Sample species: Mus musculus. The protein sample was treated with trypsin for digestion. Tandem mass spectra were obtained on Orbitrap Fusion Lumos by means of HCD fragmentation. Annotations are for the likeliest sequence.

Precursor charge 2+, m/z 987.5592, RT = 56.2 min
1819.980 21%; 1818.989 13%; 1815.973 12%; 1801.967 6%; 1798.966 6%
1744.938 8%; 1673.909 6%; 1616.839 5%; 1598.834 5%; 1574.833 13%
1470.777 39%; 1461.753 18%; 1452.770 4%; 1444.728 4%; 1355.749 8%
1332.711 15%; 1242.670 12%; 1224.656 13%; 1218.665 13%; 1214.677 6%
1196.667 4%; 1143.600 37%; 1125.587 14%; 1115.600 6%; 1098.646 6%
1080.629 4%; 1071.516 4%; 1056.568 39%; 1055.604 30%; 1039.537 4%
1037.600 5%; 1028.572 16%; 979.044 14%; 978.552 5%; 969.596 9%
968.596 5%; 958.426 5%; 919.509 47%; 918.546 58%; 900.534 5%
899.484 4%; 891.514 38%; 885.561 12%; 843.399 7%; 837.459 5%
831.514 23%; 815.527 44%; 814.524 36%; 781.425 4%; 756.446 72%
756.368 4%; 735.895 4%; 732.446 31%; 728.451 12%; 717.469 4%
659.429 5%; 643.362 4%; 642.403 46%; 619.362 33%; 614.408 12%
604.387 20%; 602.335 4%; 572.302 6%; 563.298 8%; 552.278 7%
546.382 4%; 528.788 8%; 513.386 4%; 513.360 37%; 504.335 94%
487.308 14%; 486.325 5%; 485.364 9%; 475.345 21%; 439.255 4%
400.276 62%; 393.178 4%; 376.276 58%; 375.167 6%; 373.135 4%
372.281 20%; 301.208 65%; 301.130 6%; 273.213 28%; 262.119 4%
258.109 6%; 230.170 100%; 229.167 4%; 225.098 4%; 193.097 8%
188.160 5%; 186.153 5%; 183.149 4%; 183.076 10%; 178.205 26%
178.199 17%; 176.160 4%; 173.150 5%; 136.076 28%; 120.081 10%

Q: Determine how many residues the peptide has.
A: Peptide length = 13 residues.

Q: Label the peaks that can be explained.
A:
136.076 Y immonium
225.098 int HS
230.170 intact tag
273.213 a(1)+
301.130 int YH
301.208 b(1)+
372.281 a(2)+
376.276 y(1)+
400.276 b(2)+
485.364 a(3)+
486.325 y(2)-H2O+
487.308 y(2)-NH3+
504.335 y(2)+
513.360 b(3)+
528.788 b(7)++
563.298 b(8)-H2O++
572.302 b(8)++
602.335 y(3)-NH3+
614.408 a(4)+
619.362 y(3)+
642.403 b(4)+
728.451 a(5)+
732.446 y(4)+
735.895 b(11)++
756.446 b(5)+
831.514 y(5)+
837.459 y(12)++
891.514 a(6)+
900.534 y(6)-H2O+
918.546 y(6)+
919.509 b(6)+
978.552 prec-H2O++
979.044 prec-NH3++
1028.572 a(7)+
1037.600 y(7)-H2O+
1039.537 b(7)-NH3+
1055.604 y(7)+
1056.568 b(7)+
1115.600 a(8)+
1125.587 b(8)-H2O+
1143.600 b(8)+
1214.677 a(9)+
1218.665 y(8)+
1224.656 b(9)-H2O+
1242.670 b(9)+
1332.711 y(9)+
1355.749 b(10)+
1444.728 y(10)-NH3+
1452.770 b(11)-H2O+
1461.753 y(10)+
1470.777 b(11)+
1574.833 y(11)+
1598.834 b(12)+
1673.909 y(12)+

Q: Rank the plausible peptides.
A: [+229.1629]-AVLENYHSVLDQK[+229.1629] [99%]

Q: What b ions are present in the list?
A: b1, b2, b3, b4, b5, b6, b7, b8, b9, b10, b11 and b12.